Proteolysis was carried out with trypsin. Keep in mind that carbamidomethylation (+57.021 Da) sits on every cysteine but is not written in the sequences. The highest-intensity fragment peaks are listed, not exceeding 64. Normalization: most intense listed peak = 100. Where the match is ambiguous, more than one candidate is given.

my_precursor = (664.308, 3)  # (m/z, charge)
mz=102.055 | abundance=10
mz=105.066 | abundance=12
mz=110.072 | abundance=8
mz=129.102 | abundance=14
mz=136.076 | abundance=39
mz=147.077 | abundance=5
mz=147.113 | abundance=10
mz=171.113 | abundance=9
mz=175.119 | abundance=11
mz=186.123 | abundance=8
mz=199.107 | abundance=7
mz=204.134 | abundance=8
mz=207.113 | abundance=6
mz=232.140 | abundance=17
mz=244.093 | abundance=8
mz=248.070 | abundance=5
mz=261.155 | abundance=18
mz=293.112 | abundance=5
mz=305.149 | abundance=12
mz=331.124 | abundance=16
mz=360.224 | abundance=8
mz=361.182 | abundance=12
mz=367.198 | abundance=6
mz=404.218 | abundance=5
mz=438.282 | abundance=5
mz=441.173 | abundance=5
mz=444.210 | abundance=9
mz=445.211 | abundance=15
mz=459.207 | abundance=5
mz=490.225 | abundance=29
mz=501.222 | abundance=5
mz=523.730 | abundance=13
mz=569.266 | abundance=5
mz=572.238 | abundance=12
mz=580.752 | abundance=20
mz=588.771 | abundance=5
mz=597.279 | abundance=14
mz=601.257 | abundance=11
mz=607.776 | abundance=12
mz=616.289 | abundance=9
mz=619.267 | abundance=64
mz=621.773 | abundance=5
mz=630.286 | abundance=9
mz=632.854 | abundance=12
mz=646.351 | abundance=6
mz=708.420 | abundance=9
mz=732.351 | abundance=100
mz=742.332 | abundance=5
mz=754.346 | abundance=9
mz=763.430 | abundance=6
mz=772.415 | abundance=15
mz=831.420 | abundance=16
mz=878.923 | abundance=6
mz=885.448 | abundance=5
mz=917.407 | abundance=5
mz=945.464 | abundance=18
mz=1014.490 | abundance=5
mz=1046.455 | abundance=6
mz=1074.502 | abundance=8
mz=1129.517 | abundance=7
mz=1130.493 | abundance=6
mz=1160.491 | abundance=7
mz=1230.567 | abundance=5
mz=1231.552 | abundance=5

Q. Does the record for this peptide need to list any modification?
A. Negative.

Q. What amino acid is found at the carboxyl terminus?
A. Arginine, R.

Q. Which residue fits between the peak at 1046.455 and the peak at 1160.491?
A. Gap 114.036: asparagine (N), residue mass 114.043.

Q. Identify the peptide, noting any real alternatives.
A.
1. SSEHKNAYENVLEEEGR 99%

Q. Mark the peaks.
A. 175.119 -> y1 +R, 232.140 -> y2 +G, 361.182 -> y3 +E, 490.225 -> y4 +E, 619.267 -> y5 +E, 732.351 -> y6 +L, 831.420 -> y7 +V, 945.464 -> y8 +N, 1074.502 -> y9 +E, 441.173 -> b4, 569.266 -> b5 +K, 754.346 -> b7 +NA, 917.407 -> b8 +Y, 459.207 -> b8++, 1046.455 -> b9 +E, 523.730 -> b9++, 1160.491 -> b10 +N, 580.752 -> b10++, 630.286 -> b11++ +V, 601.257 -> y5-H2O, 572.238 -> b10-NH3++, 621.773 -> b11-NH3++, 147.077 -> a2, 244.093 -> internal EN, 293.112 -> internal YE, 501.222 -> internal LEEE, 102.055 -> E immonium, 110.072 -> H immonium, 136.076 -> Y immonium

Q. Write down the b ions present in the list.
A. b4, b5, b7, b8, b9, b10 and b11.

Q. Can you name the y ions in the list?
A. y1, y2, y3, y4, y5, y6, y7, y8 and y9.